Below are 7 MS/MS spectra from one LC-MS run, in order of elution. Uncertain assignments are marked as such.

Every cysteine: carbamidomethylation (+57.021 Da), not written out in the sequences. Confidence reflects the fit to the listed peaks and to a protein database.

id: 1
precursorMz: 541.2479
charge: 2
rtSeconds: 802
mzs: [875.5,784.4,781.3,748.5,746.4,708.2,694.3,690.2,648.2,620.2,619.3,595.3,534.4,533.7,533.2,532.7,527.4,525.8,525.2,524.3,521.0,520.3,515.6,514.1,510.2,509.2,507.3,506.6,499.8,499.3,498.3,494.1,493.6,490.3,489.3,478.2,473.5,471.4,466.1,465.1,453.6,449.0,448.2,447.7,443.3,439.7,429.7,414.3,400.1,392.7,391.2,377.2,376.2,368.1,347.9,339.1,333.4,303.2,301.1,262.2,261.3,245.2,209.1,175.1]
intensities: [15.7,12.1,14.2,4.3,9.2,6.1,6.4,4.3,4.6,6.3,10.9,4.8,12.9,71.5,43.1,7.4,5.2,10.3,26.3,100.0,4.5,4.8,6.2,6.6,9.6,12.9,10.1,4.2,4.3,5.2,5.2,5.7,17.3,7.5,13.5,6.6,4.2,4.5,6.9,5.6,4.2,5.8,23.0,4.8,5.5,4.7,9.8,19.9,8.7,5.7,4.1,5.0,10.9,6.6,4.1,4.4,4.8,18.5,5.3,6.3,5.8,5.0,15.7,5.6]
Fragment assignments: -
Top hit: no peptide assigned
Measured neutral mass: 1080.481 Da

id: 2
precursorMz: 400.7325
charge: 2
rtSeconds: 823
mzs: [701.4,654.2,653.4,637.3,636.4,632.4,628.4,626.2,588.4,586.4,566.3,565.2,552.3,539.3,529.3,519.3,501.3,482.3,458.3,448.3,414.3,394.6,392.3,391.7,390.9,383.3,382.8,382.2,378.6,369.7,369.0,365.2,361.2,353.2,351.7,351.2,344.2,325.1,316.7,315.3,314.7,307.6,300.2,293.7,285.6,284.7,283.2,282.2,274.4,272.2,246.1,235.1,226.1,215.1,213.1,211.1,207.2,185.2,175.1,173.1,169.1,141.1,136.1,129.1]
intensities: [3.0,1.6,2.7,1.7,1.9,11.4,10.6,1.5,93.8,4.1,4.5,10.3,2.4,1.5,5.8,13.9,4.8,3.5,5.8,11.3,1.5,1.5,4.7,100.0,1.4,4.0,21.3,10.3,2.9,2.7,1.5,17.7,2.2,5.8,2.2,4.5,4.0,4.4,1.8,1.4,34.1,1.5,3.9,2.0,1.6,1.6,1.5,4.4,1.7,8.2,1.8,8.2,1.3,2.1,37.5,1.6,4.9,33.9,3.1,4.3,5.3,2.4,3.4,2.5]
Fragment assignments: 175.1 [y(1)], 185.2 [a(2)], 213.1 [b(2)], 272.2 [y(2) or a(3)], 282.2 [b(3)-H2O], 300.2 [b(3)], 351.2 [y(6) 2+], 382.2 [y(3)-H2O], 391.7 [parent-H2O 2+], 501.3 [y(4)], 529.3 [b(5)], 588.4 [y(5)], 701.4 [y(6)]
Top hit: VLSTQPR, 55%
Measured neutral mass: 799.450 Da

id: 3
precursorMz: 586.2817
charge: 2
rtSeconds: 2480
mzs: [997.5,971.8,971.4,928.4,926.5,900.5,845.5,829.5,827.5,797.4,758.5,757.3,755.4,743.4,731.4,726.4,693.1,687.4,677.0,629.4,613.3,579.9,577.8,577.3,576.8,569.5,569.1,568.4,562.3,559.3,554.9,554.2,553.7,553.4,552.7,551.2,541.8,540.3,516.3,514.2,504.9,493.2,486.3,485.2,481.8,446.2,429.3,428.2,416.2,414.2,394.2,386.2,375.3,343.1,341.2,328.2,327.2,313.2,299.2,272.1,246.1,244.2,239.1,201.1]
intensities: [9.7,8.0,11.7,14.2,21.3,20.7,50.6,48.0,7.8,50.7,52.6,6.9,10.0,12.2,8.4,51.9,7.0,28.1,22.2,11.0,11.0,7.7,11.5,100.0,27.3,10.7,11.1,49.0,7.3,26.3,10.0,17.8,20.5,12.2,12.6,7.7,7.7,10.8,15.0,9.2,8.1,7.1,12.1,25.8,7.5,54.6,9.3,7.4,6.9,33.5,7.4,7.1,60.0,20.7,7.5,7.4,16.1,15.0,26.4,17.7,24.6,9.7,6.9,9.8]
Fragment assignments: 244.2 [y(2)], 299.2 [a(2)], 327.2 [b(2)], 386.2 [a(3)], 414.2 [b(3)], 429.3 [y(4)], 504.9 [y(9) 2+], 516.3 [y(5)], 577.3 [parent-H2O 2+], 629.4 [y(6)], 743.4 [b(6)], 758.5 [y(7)], 827.5 [y(8)-H2O], 845.5 [y(8)], 900.5 [a(8)], 928.4 [b(8)]
Top hit: YYSELSGQPK, 98%
Theoretical neutral mass: 1170.5557 Da
Protein match: ATP-dependent Clp protease proteolytic subunit (AB1Y20_006032, A0AB34J1I5)
Species: Prymnesium parvum
Measured neutral mass: 1170.549 Da

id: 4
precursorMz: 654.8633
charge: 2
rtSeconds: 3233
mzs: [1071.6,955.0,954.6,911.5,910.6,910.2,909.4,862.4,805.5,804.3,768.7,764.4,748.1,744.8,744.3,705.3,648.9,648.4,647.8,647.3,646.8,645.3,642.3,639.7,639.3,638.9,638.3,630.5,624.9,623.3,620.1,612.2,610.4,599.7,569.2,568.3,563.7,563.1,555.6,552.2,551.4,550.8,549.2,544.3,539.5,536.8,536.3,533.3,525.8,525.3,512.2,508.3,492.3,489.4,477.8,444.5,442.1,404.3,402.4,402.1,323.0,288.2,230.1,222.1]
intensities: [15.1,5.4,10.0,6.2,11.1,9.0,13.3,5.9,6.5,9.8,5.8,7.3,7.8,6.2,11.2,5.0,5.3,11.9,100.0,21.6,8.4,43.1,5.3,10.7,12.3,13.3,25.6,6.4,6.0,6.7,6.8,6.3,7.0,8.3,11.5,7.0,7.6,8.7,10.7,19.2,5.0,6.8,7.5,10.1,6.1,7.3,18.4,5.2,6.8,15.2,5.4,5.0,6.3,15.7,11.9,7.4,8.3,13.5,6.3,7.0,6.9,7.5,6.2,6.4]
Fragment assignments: -
Top hit: no peptide assigned
Measured neutral mass: 1307.712 Da

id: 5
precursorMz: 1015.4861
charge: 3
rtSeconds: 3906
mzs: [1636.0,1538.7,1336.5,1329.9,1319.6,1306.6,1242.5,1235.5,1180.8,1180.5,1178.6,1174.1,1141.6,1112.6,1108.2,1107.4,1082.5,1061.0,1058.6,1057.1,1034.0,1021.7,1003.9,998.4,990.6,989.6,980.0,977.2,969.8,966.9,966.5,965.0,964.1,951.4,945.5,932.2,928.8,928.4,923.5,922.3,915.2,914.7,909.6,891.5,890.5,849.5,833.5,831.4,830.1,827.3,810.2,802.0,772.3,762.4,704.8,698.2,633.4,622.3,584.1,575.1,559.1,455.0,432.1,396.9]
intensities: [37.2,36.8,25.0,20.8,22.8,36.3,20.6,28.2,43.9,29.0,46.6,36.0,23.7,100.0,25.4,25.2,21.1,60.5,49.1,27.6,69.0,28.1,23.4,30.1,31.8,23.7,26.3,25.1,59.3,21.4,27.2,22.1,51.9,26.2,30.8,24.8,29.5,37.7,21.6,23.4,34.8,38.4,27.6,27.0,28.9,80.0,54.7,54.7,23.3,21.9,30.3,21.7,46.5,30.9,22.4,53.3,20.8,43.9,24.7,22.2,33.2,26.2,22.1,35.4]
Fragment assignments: -
Top hit: none found
Measured neutral mass: 3043.436 Da

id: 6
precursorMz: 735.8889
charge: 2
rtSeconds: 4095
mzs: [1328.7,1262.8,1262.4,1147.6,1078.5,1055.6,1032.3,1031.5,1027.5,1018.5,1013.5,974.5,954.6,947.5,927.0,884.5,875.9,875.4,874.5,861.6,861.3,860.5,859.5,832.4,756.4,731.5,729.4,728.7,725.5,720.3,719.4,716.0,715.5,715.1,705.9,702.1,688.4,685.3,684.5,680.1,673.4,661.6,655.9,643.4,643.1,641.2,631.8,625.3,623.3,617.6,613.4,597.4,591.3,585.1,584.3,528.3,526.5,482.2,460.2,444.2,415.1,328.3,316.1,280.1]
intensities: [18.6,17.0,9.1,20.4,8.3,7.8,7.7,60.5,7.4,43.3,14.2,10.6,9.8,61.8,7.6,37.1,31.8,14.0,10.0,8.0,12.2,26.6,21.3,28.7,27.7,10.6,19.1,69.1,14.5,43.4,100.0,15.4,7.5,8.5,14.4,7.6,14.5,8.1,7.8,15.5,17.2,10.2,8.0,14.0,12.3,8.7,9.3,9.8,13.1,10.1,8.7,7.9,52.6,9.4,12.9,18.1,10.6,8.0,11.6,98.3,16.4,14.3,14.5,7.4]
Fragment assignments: -
Top hit: no peptide assigned
Measured neutral mass: 1469.763 Da

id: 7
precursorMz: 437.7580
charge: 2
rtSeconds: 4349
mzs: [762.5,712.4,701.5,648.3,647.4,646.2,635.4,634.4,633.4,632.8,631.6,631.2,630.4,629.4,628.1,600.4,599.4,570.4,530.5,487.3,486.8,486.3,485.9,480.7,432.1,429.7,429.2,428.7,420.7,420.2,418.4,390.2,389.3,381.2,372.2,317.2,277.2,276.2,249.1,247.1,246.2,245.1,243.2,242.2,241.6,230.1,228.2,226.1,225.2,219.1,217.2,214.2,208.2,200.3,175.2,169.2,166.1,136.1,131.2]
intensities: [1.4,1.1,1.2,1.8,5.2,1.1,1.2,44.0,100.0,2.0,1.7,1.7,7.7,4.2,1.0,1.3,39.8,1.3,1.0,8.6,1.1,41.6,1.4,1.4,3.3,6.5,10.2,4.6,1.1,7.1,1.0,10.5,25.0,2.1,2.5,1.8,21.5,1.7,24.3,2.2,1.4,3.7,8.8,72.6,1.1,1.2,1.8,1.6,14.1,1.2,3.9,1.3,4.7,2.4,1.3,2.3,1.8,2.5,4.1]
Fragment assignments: 225.2 [b(2)-NH3], 242.2 [b(2)], 381.2 [y(6) 2+], 389.3 [y(3) or b(3)], 428.7 [parent-H2O 2+], 486.3 [y(4)], 599.4 [b(5)], 600.4 [b(5) 13C], 633.4 [y(5)], 634.4 [y(5) 13C]
Top hit: LQFPLTR, 85%
Theoretical neutral mass: 873.5072 Da
Protein match: Serine/threonine-protein phosphatase (AB1Y20_015280, A0AB34K029)
Species: Prymnesium parvum
Measured neutral mass: 873.501 Da

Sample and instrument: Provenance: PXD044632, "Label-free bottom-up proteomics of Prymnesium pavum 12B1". The sample analysed here came from Prymnesium parvum. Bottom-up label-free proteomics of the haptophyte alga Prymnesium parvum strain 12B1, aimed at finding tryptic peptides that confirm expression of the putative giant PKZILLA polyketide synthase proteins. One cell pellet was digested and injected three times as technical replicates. Sample conditions: strain: 12B1; material: lyophilized cell pellet; extract: tryptic peptides (urea/SDS lysate). The digestion used trypsin. Instrument used: Orbitrap Fusion. Fragmentation used: CID. Low-resolution MS/MS; allow 0.5 m/z on fragment masses.